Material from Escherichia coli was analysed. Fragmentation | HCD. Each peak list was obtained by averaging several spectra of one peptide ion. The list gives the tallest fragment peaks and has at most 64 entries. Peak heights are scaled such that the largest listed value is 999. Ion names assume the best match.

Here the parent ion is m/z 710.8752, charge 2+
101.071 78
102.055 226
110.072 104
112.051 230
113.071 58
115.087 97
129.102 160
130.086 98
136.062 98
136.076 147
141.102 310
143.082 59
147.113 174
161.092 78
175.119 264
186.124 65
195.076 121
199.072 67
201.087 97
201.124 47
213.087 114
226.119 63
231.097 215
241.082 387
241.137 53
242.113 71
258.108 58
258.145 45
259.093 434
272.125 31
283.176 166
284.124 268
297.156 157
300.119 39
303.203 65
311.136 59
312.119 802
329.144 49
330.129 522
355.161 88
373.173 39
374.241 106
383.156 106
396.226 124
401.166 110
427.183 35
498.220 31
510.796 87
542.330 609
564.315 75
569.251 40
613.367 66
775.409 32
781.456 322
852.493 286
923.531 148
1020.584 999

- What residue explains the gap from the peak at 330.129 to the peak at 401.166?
  Gap: 71.037 | Match: alanine (A) | Residue mass: 71.037

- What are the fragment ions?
  147.11 = y1 +K | 303.20 = y3 +GV | 374.24 = y4 +A | 542.33 = y6 +PA | 613.37 = y7 +A | 781.46 = y9 +AP | 852.49 = y10 +A | 923.53 = y11 +A | 1020.58 = y12 +P | 510.80 = y12(2+) | 259.09 = b2 +Q[Deamidated]E | 330.13 = b3 +A | 401.17 = b4 +A | 498.22 = b5 +P | 569.25 = b6 +A | 129.10 = y1-18 | 130.09 = y1-17 | 241.08 = b2-18 | 312.12 = b3-18 | 383.16 = b4-18 | 102.06 = a1 | 231.10 = a2 | 373.17 = a4 | 115.09 = internal AA-28 | 143.08 = internal AA | 201.09 = internal EA | 272.13 = internal EAA | 297.16 = internal PAAG | 396.23 = internal PAAGV

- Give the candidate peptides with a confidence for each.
  Q[Deamidated]EAAPAAAPAPAAGVK 0.99

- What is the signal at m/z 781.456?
  What appears at m/z 781.456 is y9, namely the last 9 residues (APAPAAGVK), charge 1+.

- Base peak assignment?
  The ion y12 accounts for m/z 1020.584: the last 12 residues (PAAAPAPAAGVK), charge 1+.